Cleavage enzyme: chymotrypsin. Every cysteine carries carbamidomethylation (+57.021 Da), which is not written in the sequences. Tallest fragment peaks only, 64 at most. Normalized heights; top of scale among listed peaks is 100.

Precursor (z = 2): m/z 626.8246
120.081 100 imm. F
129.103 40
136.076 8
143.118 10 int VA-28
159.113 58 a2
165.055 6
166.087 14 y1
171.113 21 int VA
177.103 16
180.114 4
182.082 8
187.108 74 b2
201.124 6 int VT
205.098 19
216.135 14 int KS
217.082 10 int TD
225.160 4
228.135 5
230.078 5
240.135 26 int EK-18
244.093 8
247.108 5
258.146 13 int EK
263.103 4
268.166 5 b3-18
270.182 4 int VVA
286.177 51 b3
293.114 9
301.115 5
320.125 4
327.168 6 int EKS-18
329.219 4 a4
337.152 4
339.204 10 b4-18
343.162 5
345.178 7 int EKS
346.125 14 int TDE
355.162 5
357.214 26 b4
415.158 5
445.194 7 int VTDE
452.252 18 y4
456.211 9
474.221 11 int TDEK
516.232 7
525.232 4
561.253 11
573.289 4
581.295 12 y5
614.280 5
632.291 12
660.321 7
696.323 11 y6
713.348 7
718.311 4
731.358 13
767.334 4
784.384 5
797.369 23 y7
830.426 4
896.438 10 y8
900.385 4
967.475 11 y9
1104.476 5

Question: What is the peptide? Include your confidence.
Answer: SVVAVTDEKSAF, probability 0.99